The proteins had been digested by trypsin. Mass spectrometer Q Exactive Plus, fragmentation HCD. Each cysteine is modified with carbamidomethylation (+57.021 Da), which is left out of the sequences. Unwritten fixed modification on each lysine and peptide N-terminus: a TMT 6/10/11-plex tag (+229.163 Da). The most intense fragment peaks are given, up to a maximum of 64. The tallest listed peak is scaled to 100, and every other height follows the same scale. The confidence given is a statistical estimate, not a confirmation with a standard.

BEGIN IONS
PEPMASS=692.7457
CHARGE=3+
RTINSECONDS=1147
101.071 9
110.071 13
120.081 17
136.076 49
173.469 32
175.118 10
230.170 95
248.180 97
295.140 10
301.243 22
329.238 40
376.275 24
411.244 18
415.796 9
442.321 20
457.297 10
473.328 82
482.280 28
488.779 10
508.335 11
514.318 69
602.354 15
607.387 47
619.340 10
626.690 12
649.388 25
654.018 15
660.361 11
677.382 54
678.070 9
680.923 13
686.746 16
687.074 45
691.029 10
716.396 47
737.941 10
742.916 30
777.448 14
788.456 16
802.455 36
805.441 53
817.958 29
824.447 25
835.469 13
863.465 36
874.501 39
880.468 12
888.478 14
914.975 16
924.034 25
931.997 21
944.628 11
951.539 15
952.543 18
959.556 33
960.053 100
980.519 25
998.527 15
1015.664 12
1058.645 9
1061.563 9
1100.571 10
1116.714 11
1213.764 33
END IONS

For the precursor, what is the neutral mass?
M = (m/z − 1.00728) × 3 = 2075.215 Da.

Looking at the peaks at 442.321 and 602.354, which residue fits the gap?
The spacing comes out at 160.033. That corresponds to cysteine (C) with carbamidomethylation, residue mass 160.031.

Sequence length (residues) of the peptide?
12 residues in total.

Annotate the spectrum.
376.275 y1 +K | 473.328 y2 +P | 415.796 y3++ +K | 944.628 y4 +N | 1015.664 y5 +A | 508.335 y5++ | 1116.714 y6 +T | 1213.764 y7 +P | 607.387 y7++ | 680.923 y8++ +F | 737.941 y9++ +N | 817.958 y10++ +C | 874.501 y11++ +I | 329.238 b1 +V | 442.321 b2 +I | 602.354 b3 +C | 716.396 b4 +N | 863.465 b5 +F | 1061.563 b7 +PT | 802.455 b10++ +ANK | 301.243 a1 | 835.469 a5 | 686.746 p-H2O+++ | 687.074 p-NH3+++ | 120.081 Imm-F | 230.170 intact tag

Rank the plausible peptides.
* VICNFPTANKPK (99%)

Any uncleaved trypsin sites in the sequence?
None present.

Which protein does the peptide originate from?
rRNA biogenesis protein RRP5 (CTHT_0026810, G0S6T5, Chaetomium thermophilum), residues 404 to 415.

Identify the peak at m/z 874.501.
The annotation at m/z 874.501 is y11++, which stands for the last 11 residues (ICNFPTANKPK), charge 2+.

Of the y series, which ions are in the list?
y1, y2, y3, y4, y5, y6, y7, y8, y9, y10 and y11.